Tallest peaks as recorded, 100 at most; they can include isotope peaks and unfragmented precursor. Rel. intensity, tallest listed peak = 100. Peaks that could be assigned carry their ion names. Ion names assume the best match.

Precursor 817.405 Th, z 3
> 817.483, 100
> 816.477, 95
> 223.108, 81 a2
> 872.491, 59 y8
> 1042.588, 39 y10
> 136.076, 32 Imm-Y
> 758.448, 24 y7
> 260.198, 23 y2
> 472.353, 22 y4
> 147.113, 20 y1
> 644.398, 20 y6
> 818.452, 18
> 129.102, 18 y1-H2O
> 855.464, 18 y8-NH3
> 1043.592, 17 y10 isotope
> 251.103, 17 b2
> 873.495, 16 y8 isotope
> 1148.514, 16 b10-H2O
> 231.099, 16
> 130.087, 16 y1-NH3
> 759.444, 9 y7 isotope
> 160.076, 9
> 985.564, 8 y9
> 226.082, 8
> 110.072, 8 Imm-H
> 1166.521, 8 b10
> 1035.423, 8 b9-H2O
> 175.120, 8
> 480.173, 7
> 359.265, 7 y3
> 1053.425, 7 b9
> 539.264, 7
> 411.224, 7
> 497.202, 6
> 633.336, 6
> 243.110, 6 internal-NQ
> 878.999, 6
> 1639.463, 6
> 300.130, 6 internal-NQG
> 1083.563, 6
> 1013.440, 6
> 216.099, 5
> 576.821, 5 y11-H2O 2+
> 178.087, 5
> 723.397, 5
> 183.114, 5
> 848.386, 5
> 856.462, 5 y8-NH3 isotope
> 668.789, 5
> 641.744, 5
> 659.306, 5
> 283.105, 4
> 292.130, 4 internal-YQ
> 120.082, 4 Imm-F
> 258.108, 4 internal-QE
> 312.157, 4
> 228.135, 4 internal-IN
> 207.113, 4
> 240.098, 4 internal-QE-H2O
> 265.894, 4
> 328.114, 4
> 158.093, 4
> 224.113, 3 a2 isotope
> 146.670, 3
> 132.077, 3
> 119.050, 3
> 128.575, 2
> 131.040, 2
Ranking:
1. SYQESFHSSINQGLNNGDLVLK (0.99)
Mods: none; Chemical formula: C106H164N30O37; Calculated mass: 2449.1874 Da; Explained intensity: 58%; Cleavages seen: 12 of 21; Source protein: V-set and immunoglobulin domain-containing protein 8 (VSIG8, P0DPA2); Protein positions: 206-227; Species: Homo sapiens; Neutral mass: 2449.193 Da

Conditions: The origin of the sample is Homo sapiens. These are HCD spectra.